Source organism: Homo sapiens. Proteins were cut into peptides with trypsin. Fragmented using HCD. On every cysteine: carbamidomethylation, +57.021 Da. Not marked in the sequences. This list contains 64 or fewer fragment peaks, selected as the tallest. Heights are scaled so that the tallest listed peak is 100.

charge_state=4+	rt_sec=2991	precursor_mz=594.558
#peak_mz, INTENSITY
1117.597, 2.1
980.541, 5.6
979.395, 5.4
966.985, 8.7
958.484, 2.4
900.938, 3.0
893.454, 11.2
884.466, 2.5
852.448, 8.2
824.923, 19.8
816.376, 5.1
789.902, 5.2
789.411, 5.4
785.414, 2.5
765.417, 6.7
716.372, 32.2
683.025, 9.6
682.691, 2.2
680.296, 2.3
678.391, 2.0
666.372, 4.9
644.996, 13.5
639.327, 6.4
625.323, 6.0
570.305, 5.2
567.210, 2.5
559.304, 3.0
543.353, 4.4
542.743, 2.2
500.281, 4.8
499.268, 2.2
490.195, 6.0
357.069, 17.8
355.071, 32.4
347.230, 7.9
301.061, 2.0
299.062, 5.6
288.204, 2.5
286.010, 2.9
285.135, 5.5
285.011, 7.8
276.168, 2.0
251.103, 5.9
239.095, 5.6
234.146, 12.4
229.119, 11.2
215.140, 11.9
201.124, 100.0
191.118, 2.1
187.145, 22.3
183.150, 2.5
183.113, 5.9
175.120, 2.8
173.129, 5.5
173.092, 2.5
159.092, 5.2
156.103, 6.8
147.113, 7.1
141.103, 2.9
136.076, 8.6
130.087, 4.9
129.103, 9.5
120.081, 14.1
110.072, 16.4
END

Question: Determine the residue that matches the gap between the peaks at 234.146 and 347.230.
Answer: A residue mass of 113.084, that of leucine or isoleucine (L/I), matches the observed gap of 113.084.

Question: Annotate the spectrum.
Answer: 147.113 [y(1)], 234.146 [y(2)], 347.230 [y(3)], 625.323 [y(5)], 852.448 [y(7)], 980.541 [y(8)], 1117.597 [y(9)], 559.304 [y(9)²⁺], 666.372 [y(11)²⁺], 789.411 [y(13)²⁺], 824.923 [y(14)²⁺], 893.454 [y(15)²⁺], 966.985 [y(16)²⁺], 644.996 [y(16)³⁺], 682.691 [y(17)³⁺], 716.372 [y(18)³⁺], 229.119 [b(2)], 129.103 [y(1)-H2O], 130.087 [y(1)-NH3], 958.484 [y(16)-NH3²⁺], 201.124 [a(2)], 187.145 [IT-CO internal], 215.140 [IT internal], 285.135 [FH internal], 499.268 [TLFH internal], 110.072 [imm. H], 120.081 [imm. F], 136.076 [imm. Y]

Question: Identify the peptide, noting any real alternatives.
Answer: DITLFHAMDTLHKNIYDISK, confident, 99%